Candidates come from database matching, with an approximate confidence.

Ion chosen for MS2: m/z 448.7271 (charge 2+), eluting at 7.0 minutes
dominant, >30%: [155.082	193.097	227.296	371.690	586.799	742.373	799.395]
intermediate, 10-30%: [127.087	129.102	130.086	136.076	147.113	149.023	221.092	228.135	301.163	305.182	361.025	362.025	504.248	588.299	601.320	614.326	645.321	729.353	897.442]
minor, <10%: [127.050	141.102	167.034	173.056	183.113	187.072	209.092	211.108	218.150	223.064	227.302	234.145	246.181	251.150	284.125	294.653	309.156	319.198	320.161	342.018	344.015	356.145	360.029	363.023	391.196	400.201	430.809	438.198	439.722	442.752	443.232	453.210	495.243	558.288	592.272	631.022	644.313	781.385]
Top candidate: GPPGPTDGAK, more likely than not, 65%; alternatively PGPGPTDGAK, less likely, 30%
The peaks leave doubt about the order of one residue pair.
Observed mass: 895.440 Da
Fragment assignments for the first candidate: 147.113 is y_1, 218.150 is y_2, 588.299 is y_6, 294.653 is y_6^2, 645.321 is y_7, 742.373 is y_8, 371.690 is y_8^2, 155.082 is b_2, 309.156 is b_4, 129.102 is y_1-H2O, 130.086 is y_1-NH3, 127.087 is a_2, 439.722 is prec-H2O^2
Likely also present: GYVQPADTGHTAK, 3+, precursor 448.89. Ions: 221.092 is b_2, 319.198 is y_3, 320.161 is b_3, 614.326 is y_6, 729.353 is y_7, 897.442 is y_9

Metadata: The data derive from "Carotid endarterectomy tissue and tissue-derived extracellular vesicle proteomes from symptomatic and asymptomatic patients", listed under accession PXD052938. Sample species: Homo sapiens. Protease for the digest: trypsin. MS2 spectra: HCD, acquired on Orbitrap Exploris 480.